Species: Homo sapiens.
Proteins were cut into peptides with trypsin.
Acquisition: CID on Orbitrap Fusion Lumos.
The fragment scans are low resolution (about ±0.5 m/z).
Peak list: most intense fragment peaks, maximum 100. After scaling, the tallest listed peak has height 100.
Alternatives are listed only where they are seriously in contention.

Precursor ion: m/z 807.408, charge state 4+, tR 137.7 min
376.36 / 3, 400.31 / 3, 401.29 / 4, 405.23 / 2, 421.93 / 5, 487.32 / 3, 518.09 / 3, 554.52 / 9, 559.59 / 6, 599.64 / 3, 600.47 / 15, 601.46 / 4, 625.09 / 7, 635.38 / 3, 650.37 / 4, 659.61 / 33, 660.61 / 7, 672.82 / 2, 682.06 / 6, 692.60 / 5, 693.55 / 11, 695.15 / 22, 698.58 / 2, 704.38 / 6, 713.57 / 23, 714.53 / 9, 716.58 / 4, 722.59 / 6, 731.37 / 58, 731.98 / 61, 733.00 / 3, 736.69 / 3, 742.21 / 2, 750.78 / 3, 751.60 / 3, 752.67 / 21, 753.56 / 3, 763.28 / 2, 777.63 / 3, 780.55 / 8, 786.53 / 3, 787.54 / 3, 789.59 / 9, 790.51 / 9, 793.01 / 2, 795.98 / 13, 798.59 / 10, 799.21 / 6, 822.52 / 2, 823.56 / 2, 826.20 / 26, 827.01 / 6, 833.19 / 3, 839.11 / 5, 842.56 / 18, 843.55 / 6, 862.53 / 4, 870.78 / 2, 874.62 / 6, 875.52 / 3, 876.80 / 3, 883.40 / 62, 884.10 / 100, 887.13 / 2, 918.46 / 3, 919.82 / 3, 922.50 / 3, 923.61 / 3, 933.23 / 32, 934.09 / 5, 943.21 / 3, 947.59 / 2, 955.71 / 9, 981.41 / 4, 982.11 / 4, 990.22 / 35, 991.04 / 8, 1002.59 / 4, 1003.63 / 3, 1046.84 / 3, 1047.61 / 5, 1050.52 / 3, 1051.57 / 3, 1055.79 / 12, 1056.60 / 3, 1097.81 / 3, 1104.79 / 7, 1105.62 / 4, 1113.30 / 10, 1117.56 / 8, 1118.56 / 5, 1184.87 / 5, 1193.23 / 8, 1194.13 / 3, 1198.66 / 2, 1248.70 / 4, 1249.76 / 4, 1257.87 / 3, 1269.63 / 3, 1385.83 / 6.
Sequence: (tmt)-AVSIIEC(cam)DMNVDFDAPLGYK(tmt)EPER, 0.99
Mods: a TMT 6/10/11-plex tag on the N-terminus, carbamidomethylation on C7 and a TMT 6/10/11-plex tag on K20
Elemental formula: C136[13C]8H226N32[15N]2O45S2
Calculated monoisotopic mass: 3225.6092 Da
Bond coverage: 17 of 23
Neutral mass: 3225.603 Da
Assignments: 401.29: y3 | 1050.52: y6 | 554.52: y7²⁺ | 659.61: y9²⁺ | 695.15: y10²⁺ | 752.67: y11²⁺ | 826.20: y12²⁺ | 883.40: y13²⁺ | 933.23: y14²⁺ | 990.22: y15²⁺ | 1055.79: y16²⁺ | 1113.30: y17²⁺ | 795.98: y18³⁺ | 400.31: b2 | 487.32: b3 | 600.47: b4 | 713.57: b5 | 842.56: b6 | 1002.59: b7 | 1117.56: b8 | 1248.70: b9 | 731.37: b11²⁺ | 955.71: b15²⁺ | 601.46: b4+i | 714.53: b5+i | 843.55: b6+i | 1003.63: b7+i | 1118.56: b8+i | 1249.76: b9+i